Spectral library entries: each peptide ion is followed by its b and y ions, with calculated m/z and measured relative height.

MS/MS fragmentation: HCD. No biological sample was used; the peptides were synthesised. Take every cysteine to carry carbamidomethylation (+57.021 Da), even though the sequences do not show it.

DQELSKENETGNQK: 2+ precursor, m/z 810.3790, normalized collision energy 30
244.093 815 b2+
275.171 230 y2+
373.135 999 b3+
446.236 267 y4+
486.219 253 b4+
547.283 269 y5+
688.836 480 y12++
737.326 223 b13++
752.866 818 y13++
790.369 325 y7+
919.412 260 y8+
1047.506 208 y9+
1134.539 736 y10+
1247.623 179 y11+

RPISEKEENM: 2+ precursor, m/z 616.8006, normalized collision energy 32
150.058 232 y1+
254.161 160 b2+
264.101 598 y2+
367.245 395 b3+
420.732 356 b7++
485.254 928 b8++
538.750 269 y9++
542.275 742 b9++
583.320 992 b5+
711.415 708 b6+
840.457 620 b7+
969.500 999 b8+

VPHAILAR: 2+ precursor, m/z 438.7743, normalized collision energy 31
175.119 91 y1+
197.128 49 b2+
246.156 19 y2+
334.187 51 b3+
340.714 999 y6++
359.240 81 y3+
389.240 511 y7++
405.224 15 b4+
472.324 304 y4+
543.361 728 y5+
680.420 380 y6+
777.473 85 y7+

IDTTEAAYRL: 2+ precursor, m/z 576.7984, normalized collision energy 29
132.102 17 y1+
229.118 948 b2+
288.203 136 y2+
330.166 210 b3+
361.695 12 y6++
412.219 44 y7++
431.214 23 b4+
451.266 283 y3+
462.743 44 y8++
511.251 201 b9++
520.256 3 y9++
522.303 512 y4+
560.256 31 b5+
593.341 999 y5+
631.293 13 b6+
702.330 7 b7+
722.383 785 y6+
823.431 515 y7+
924.479 738 y8+
1021.495 122 b9+
1039.505 566 y9+

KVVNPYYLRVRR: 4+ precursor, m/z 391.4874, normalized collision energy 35
175.119 999 y1+
215.648 16 y3++
228.171 52 b2+
233.829 4 y5+++
288.184 8 y6+++
293.698 13 y4++
327.239 100 b3+
331.220 14 y2+
342.538 11 y7+++
350.240 100 y5++
374.889 562 y8+++
412.904 29 y9+++
430.288 25 y3+
431.772 755 y6++
441.282 93 b4+
513.304 479 y7++
538.335 40 b5+
561.830 768 y8++
567.327 8 b9++
618.852 346 y9++
668.386 137 y10++